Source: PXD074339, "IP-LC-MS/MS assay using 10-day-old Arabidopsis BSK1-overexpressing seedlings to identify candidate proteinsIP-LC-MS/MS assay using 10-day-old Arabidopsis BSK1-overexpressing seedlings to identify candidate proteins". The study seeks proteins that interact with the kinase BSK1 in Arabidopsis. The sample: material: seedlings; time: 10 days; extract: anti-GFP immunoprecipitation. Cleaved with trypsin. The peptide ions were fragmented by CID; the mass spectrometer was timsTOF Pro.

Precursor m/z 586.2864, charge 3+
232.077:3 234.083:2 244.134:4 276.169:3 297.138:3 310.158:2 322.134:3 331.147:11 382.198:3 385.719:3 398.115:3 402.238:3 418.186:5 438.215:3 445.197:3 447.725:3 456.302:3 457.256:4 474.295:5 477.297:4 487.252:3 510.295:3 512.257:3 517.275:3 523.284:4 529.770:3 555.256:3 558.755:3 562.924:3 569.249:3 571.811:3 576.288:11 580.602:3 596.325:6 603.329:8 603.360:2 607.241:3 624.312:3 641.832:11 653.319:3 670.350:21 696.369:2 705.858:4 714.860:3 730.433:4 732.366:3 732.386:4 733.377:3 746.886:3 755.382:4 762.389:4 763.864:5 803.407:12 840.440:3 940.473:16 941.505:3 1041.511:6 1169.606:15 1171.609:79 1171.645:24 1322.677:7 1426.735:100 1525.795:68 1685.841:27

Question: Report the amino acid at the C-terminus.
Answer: R, arginine.

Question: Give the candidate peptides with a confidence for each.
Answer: {"AC[Carbamidomethyl]VSGLQTHAEENKGR": "confident"}

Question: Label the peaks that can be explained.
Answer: 1426.735 -> y13 | 1525.795 -> y14 | 1685.841 -> y15 | 670.350 -> y12 2+ | 940.473 -> y8 | 803.407 -> y7 | 641.832 -> y11 2+ | 576.288 -> y10-H2O 2+ | 331.147 -> b3 | 603.329 -> y5 | 1322.677 -> y12-NH3 | 1041.511 -> y9 | 418.186 -> b4 | 244.134 -> int VSG | 457.256 -> y4-NH3 | 232.077 -> b2 | 569.249 -> b11-NH3 2+ | 732.366 -> y6 | 580.602 -> precursor-NH3 3+ | 438.215 -> int QTHA | 512.257 -> y9-H2O 2+

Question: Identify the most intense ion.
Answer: m/z: 1426.735 | Ion: y13 | Description: the last 13 residues (SGLQTHAEENKGR), charge 1+